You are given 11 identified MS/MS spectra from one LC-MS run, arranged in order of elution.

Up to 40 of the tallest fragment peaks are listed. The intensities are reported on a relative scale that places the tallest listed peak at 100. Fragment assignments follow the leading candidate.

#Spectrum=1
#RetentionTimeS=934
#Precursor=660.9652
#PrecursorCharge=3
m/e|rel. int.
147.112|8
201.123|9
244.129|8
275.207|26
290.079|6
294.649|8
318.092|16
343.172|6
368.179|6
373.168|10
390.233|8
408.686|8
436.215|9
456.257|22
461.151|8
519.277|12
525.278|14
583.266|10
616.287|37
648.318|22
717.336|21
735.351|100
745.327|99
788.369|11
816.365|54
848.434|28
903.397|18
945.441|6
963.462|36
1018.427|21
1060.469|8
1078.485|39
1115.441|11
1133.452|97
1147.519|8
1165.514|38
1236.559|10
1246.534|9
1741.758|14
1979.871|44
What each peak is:
  147.112 y1 +K
  275.207 y2 +K
  390.233 y3 +D
  519.277 y4 +E
  648.318 y5 +E
  735.351 y6 +S
  368.179 y6^2
  848.434 y7 +L
  963.462 y8 +D
  1078.485 y9 +D
  1165.514 y10 +S
  583.266 y10^2
  1236.559 y11 +A
  343.172 b3 +ARD
  456.257 b4 +L
  616.287 b5 +C(+57.02)
  745.327 b6 +E
  373.168 b6^2
  816.365 b7 +A
  408.686 b7^2
  903.397 b8 +S
  1018.427 b9 +D
  1133.452 b10 +D
  1246.534 b11 +L
  717.336 y6-18
  1060.469 y9-18
  1147.519 y10-18
  1115.441 b10-18
  788.369 a7
  201.123 int(LS)
  244.129 int(DK)
  290.079 int(C(+57.02)E)
  318.092 int(SDD)
  461.151 int(SEED)
Proposed sequence: ARDLC(+57.02)EASDDLSEEDKK, 99%
Precursor error: -0.2 ppm
Intensity explained: 90%
Protein match: Signal recognition particle subunit SRP72 (SMACR_07024, A0A8S9A1F2)
Protein positions: 208-224

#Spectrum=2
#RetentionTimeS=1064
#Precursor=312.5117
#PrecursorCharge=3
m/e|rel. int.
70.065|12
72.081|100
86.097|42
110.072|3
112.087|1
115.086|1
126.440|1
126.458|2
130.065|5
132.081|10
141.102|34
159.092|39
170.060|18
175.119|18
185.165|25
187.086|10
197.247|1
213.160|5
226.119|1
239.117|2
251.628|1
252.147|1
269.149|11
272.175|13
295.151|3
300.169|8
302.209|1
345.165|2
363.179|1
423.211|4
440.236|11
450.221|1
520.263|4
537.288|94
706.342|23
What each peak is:
  175.119 y1 +R
  440.236 y3 +QH
  537.288 y4 +P
  269.149 y4^2
  213.160 b2 +VL
  295.151 y2-17
  423.211 y3-17
  520.263 y4-17
  706.342 y5-17
  185.165 a2
  226.119 int(PQ)
  272.175 int(LW-28)
  300.169 int(LW)
  363.179 int(PQH)
  70.065 immonium P
  72.081 immonium V
  86.097 immonium L/I
  110.072 immonium H
  112.087 immonium R-17
  159.092 immonium W
Proposed sequence: VLWPQHR, 98%
Precursor error: -0.5 ppm
Intensity explained: 82%
Protein match: Fumarylacetoacetase (SMACR_03257, A0A8S9A425)
Protein positions: 116-122

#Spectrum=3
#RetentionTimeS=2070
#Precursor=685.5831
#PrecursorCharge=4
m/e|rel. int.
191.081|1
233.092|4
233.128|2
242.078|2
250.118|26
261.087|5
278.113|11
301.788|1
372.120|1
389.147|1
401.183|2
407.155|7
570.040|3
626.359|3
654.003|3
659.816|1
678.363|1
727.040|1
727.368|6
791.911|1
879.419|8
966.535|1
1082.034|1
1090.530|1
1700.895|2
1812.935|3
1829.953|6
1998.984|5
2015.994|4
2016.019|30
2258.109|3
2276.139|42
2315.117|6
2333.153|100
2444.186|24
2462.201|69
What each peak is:
  626.359 y6
  966.535 y9 +PSR
  1700.895 y15
  1829.953 y16 +E
  2016.019 y18 +GE
  727.040 y19^3 +Y
  2276.139 y20 +P
  2333.153 y21 +G
  2462.201 y22 +E
  278.113 b2 +NY
  407.155 b3 +E
  678.363 y12-17^2
  1812.935 y16-17
  1998.984 y18-17
  2258.109 y20-18
  2444.186 y22-18
  261.087 b2-17
  389.147 b3-18
  250.118 a2
Proposed sequence: NYEGPYGEETQVYSRPSRPGSIPR, 90%
Precursor error: -0.6 ppm
Intensity explained: 88%
Protein match: Nucleoporin NUP82 (SMACR_05282, A0A8S8ZLS3)
Protein positions: 351-374

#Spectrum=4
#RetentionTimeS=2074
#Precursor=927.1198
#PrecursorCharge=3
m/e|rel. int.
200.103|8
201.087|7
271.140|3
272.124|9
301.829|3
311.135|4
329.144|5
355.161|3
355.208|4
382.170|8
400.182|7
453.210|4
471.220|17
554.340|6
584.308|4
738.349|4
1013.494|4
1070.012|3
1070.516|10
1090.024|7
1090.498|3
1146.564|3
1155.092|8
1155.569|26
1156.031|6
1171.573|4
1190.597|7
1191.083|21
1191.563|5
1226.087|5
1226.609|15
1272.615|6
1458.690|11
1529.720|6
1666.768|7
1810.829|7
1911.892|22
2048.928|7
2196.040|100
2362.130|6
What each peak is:
  355.208 y3 +HAK
  554.340 y5 +KA
  1070.516 y10
  1171.573 y11 +T
  1272.615 y12 +T
  1458.690 y13 +W
  1529.720 y14 +A
  1666.768 y15 +H
  1810.829 y17 +GS
  1911.892 y18 +T
  1070.012 y20^2 +NI
  2196.040 y21 +G
  1190.597 y23^2 +AI
  1226.087 y24^2 +A
  200.103 b3 +GAA
  329.144 b4 +E
  400.182 b5 +A
  471.220 b6 +A
  584.308 b7 +I
  1090.024 y21-17^2
  1146.564 y22-17^2
  2362.130 y23-18
  311.135 b4-18
  382.170 b5-18
  453.210 b6-18
  738.349 b9-17
  201.087 int(AE)
  272.124 int(AAE)
Proposed sequence: GAAEAAIGNITGSHAWTTSGEQDKAHAK, 99%
Precursor error: +2.0 ppm
Intensity explained: 74%
Protein match: Uncharacterized protein (SMACR_03041, A0A8S8ZVW5)
Protein positions: 34-61

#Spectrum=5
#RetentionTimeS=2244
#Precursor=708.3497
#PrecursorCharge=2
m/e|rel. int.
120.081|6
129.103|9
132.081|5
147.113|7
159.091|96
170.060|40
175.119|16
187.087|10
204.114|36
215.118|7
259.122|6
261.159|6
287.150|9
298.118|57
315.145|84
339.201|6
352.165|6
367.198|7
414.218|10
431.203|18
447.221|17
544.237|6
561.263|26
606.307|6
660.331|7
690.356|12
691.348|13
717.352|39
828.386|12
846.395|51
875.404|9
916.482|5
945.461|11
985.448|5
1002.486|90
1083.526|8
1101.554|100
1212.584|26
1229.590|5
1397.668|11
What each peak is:
  147.113 y1 +K
  447.221 y4 +GNE
  561.263 y5 +N
  660.331 y6 +V
  717.352 y7 +G
  846.395 y8 +E
  945.461 y9 +V
  1002.486 y10 +G
  1101.554 y11 +V
  315.145 b2 +WQ
  129.103 y1-18
  544.237 y5-17
  828.386 y8-18
  1212.584 y12-17
  606.307 y12-18^2
  298.118 b2-17
  287.150 a2
  159.091 immonium W
Proposed sequence: WQVGVEGVNGNEK, 99%
Precursor error: +0.5 ppm
Intensity explained: 72%
Protein match: Carboxylesterase type B domain-containing protein (SMACR_06703, A0A8S8ZV89)
Protein positions: 175-187

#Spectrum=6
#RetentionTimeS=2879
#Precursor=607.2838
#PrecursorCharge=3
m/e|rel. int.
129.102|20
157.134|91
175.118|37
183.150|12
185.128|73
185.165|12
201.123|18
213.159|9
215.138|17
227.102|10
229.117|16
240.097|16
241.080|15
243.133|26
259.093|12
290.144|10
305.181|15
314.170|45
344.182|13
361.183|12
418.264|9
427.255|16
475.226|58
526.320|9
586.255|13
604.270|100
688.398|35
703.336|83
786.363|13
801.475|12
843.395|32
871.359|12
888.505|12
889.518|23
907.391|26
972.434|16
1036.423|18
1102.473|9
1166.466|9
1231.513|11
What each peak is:
  175.118 y1 +R
  290.144 y2 +D
  361.183 y3 +A
  475.226 y4 +N
  604.270 y5 +E
  703.336 y6 +V
  907.391 y8 +GM(+15.99)
  1036.423 y9 +E
  185.128 b2 +AL
  314.170 b3 +E
  427.255 b4 +L
  526.320 b5 +V
  586.255 y5-18
  843.395 y8-64
  972.434 y9-64
  157.134 a2
  185.165 int(LV-28)
  201.123 int(VE-28)
  213.159 int(LV)
  215.138 int(LE-28)
  229.117 int(VE)
  241.080 int(EE-18)
  243.133 int(LE)
  259.093 int(EE)
Proposed sequence: ALELVEEEGM(+15.99)VENADR, 99%
Precursor error: -0.5 ppm
Intensity explained: 77%
Protein match: Ornithine aminotransferase (SMACR_02234, A0A8S8ZBE3)
Protein positions: 338-353

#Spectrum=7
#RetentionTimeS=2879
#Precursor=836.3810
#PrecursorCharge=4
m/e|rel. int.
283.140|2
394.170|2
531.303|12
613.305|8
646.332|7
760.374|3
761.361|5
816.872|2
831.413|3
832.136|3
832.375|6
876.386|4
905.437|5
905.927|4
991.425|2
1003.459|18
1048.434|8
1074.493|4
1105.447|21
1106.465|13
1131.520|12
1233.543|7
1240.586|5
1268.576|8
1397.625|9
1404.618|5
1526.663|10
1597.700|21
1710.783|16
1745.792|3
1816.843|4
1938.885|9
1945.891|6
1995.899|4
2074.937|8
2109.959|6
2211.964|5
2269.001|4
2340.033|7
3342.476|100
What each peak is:
  531.303 y4
  646.332 y5 +D
  761.361 y6 +D
  876.386 y7 +D
  991.425 y8 +D
  1048.434 y9 +G
  1105.447 y10 +G
  1233.543 y11 +K
  1404.618 y13 +GN
  816.872 y15^2 +VE
  1745.792 y16 +L
  1816.843 y17 +A
  1945.891 y18 +E
  2074.937 y19 +E
  2211.964 y20 +H
  2269.001 y21 +G
  2340.033 y22 +A
  613.305 b5
  760.374 b6 +F
  831.413 b7 +A
  1003.459 b9 +GD
  1074.493 b10 +A
  1131.520 b11 +G
  1268.576 b12 +H
  1397.625 b13 +E
  1526.663 b14 +E
  1597.700 b15 +A
  1710.783 b16 +L
  905.437 b17^2 +V
  1938.885 b18 +E
  1995.899 b19 +G
  2109.959 b20 +N
  1240.586 a12
  832.136 precursor-17^4
Proposed sequence: RLNNDFAGDAGHEEALVEGNKGGDDDDGWLR, 99%
Precursor error: +0.5 ppm
Intensity explained: 67%
Protein match: Autophagy-related protein 3 (SMACR_05399, A0A8S8ZMV5)
Protein positions: 81-111

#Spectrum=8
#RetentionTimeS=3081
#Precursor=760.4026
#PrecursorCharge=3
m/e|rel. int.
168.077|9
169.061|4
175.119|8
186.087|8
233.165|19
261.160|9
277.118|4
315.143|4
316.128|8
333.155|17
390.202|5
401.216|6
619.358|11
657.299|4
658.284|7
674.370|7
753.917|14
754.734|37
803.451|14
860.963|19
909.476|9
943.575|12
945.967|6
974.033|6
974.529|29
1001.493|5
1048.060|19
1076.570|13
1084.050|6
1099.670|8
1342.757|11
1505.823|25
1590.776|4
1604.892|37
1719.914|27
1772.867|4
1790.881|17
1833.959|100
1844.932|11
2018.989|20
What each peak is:
  175.119 y1 +R
  619.358 y5
  943.575 y8 +PVK
  1099.670 y9 +R
  1342.757 y11 +NE
  1505.823 y12 +Y
  1604.892 y13 +V
  1719.914 y14 +D
  1833.959 y15 +N
  974.033 y16^2 +L
  186.087 b2 +QG
  333.155 b3 +F
  168.077 b2-18
  169.061 b2-17
  315.143 b3-18
  316.128 b3-17
  657.299 b6-18
  658.284 b6-17
  754.734 precursor-17^3
  233.165 int(FL-28)
  261.160 int(FL)
Proposed sequence: QGFLNDVYNERPVKPVFTR, 99%
Precursor error: +0.1 ppm
Intensity explained: 64%
Protein match: glutamine--tRNA ligase (SMACR_03036, A0A8S8ZTZ8)
Protein positions: 97-115

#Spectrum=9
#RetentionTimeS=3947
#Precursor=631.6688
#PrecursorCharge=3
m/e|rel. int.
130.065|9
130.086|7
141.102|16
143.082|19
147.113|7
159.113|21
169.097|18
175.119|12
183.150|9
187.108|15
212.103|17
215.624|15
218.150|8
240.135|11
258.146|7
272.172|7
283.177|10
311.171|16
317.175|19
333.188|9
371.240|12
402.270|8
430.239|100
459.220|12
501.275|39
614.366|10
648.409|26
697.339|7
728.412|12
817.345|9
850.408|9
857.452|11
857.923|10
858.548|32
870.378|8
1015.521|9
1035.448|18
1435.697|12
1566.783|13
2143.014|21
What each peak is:
  147.113 y1 +K
  218.150 y2 +A
  402.270 y4 +LA
  648.409 y6 +FV
  858.548 y8 +PL
  817.345 b7
  1035.448 b9 +AF
  130.086 y1-17
  169.097 b2-17
  870.378 b8-18
Proposed sequence: GKEDYHSAFPLFVLAAK, 90%
Precursor error: +0.7 ppm
Intensity explained: 23%
Protein match: SKT5 protein (SMACR_02766, A0A8S9A3S5)
Protein positions: 464-480

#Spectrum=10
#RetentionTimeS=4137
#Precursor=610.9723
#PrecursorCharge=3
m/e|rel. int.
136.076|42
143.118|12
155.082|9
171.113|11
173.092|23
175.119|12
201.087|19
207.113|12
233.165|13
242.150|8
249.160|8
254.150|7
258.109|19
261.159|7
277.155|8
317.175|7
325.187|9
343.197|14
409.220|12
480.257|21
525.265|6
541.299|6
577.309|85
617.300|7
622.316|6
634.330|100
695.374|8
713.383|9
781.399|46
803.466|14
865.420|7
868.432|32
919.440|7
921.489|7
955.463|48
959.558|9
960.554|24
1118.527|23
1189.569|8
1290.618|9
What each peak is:
  175.119 y1 +R
  409.220 y3 +SF
  480.257 y4 +A
  577.309 y5 +P
  634.330 y6 +G
  781.399 y7 +F
  868.432 y8 +S
  955.463 y9 +S
  1118.527 y10 +Y
  1189.569 y11 +A
  1290.618 y12 +T
  201.087 b2 +AE
  258.109 b3 +G
  541.299 b6 +IAV
  713.383 b8 +TA
  617.300 y6-17
  695.374 b8-18
  173.092 a2
  143.118 int(GI-28)
  155.082 int(GP)
  171.113 int(GI)
  242.150 int(GIA)
  343.197 int(AVTA)
  136.076 immonium Y
Proposed sequence: AEGIAVTAYSSFGPASFR, 99%
Precursor error: +0.1 ppm
Intensity explained: 79%
Protein match: NADP-dependent oxidoreductase domain-containing protein (SMACR_04649, A0A8S8ZGR5)
Protein positions: 317-334

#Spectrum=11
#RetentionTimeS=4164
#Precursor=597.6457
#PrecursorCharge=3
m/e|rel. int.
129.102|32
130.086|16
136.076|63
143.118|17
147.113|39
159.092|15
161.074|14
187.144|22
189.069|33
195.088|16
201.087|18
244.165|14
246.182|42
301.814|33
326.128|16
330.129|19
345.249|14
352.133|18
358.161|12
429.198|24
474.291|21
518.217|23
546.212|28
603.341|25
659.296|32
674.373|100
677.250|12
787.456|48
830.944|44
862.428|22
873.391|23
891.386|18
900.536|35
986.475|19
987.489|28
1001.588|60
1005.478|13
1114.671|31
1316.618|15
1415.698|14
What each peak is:
  147.113 y1 +K
  246.182 y2 +V
  345.249 y3 +V
  474.291 y4 +E
  603.341 y5 +E
  674.373 y6 +A
  787.456 y7 +I
  900.536 y8 +L
  1001.588 y9 +T
  1114.671 y10 +L
  189.069 b2 +MG
  352.133 b3 +Y
  677.250 b6 +MGH
  891.386 b8 +LT
  129.102 y1-18
  130.086 y1-17
  330.129 b6-18^2
  161.074 a2
  195.088 int(GH)
  201.087 int(AE)
  326.128 int(MGH)
  358.161 int(EEV)
  429.198 int(AEEV)
  136.076 immonium Y
Proposed sequence: MGYMGHLTLIAEEVVK, 99%
Precursor error: +2.6 ppm
Intensity explained: 67%
Protein match: Uncharacterized protein (SMACR_06020, A0A8S8ZFK3)
Protein positions: 758-773

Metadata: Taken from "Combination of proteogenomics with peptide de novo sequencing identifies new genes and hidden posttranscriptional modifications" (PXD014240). Source organism: Sordaria macrospora. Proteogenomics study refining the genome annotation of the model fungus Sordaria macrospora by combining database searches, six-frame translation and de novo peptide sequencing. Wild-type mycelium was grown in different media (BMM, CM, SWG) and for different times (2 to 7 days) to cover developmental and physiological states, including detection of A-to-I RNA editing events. Sample conditions: strain: R19027 (wild type); genotype: wild type; genome: PRJNA391581; material: mycelium; time: 7 days; medium: BMM liquid medium; method: trypsin digestion, pH 8. The protein sample was treated with trypsin for digestion.